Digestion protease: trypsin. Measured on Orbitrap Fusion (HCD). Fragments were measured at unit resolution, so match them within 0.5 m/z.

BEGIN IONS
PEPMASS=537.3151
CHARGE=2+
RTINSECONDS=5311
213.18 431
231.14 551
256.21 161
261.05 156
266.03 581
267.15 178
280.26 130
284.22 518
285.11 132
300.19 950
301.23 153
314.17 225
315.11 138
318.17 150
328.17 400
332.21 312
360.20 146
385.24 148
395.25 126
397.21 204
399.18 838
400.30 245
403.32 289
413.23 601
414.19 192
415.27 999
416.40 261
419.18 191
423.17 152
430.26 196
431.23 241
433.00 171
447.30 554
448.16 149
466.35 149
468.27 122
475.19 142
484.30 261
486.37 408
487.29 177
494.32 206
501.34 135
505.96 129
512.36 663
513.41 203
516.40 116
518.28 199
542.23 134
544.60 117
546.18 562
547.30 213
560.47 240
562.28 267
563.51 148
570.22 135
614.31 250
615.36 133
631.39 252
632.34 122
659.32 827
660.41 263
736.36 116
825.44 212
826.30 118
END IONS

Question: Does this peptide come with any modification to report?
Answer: No modification to report.

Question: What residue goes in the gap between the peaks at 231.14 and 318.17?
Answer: Peak-to-peak difference 87.03; matches serine (S), residue mass 87.03.

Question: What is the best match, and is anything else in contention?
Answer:
  VLDALFPSVL | 99%

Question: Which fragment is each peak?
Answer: b2 (213.18), y2 (231.14), a3 (300.19), y3 (318.17), b3 (328.17), y4-H2O (397.21), b4 (399.18), b4 M+1 (400.30), y4 (415.27), y4 M+1 (416.40), b5-H2O (494.32), b5 (512.36), b5 M+1 (513.41), y5 (562.28), b6 (659.32), b6 M+1 (660.41), b8-H2O (825.44), b8-H2O M+1 (826.30)

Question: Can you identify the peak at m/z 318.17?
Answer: m/z 318.17 represents y3, namely the last 3 residues (SVL), charge 1+.

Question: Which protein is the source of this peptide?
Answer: V-type proton ATPase catalytic subunit A (VHA-A, O23654), residues 235 to 244 (other genes whose proteins hold it: 1).

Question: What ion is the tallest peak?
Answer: m/z 415.27 is identified as y4, representing the last 4 residues (PSVL), charge 1+.